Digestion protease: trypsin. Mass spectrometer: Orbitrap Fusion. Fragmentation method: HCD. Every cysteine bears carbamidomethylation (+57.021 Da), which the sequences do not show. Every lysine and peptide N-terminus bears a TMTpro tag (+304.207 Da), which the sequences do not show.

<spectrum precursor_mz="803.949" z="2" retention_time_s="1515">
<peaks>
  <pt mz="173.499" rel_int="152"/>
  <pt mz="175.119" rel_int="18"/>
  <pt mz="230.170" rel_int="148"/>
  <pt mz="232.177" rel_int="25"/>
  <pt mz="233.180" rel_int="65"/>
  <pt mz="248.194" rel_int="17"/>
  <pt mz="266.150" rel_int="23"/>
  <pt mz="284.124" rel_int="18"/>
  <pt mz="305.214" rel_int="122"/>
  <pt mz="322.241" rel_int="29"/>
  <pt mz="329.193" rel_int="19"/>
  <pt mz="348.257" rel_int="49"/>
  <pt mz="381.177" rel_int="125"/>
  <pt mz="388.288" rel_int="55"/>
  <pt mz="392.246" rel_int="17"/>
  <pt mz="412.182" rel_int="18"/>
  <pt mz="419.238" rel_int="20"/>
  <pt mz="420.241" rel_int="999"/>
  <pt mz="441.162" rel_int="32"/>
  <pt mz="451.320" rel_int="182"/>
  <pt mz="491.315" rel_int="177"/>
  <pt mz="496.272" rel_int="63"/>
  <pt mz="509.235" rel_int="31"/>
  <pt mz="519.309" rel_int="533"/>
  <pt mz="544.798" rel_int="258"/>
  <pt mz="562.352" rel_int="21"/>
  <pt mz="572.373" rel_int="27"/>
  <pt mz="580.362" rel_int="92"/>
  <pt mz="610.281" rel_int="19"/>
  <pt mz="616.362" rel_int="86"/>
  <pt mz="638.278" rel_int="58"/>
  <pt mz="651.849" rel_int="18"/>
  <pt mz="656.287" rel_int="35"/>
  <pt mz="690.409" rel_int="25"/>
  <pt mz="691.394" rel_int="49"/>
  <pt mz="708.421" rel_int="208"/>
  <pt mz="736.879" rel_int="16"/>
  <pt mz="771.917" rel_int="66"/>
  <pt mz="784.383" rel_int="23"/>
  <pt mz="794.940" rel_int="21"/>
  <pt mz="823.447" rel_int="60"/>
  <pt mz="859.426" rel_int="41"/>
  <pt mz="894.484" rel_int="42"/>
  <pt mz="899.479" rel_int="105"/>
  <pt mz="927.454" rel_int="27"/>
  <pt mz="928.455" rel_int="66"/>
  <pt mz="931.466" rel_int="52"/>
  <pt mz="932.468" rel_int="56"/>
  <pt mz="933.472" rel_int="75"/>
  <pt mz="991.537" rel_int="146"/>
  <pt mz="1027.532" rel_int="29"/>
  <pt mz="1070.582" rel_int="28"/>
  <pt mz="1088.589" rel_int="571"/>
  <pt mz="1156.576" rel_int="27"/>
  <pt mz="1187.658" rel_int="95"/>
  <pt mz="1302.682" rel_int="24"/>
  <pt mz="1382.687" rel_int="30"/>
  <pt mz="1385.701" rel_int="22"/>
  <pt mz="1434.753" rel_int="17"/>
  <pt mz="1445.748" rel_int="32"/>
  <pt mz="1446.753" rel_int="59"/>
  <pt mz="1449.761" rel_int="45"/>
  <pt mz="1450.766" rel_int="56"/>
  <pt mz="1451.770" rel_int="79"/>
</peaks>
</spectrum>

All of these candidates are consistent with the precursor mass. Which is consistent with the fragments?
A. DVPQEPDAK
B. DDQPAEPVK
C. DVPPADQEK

Option C. b and y ions matched to peaks: 10 for A, 4 for B and 16 for C.

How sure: 99%
Peak labels:
451.320 → y1
580.362 → y2
708.421 → y3
823.447 → y4
894.484 → y5
991.537 → y6
496.272 → y6(2+)
1088.589 → y7
544.798 → y7(2+)
1187.658 → y8
420.241 → b1
519.309 → b2
616.362 → b3
899.479 → b6
1027.532 → b7
1156.576 → b8
562.352 → y2-18
690.409 → y3-18
691.394 → y3-17
1070.582 → y7-18
392.246 → a1
491.315 → a2
794.940 → precursor-18(2+)
266.150 → int PPA
284.124 → int PAD
381.177 → int PPAD
412.182 → int PADQ
509.235 → int PPADQ
638.278 → int PPADQE
305.214 → cleaved tag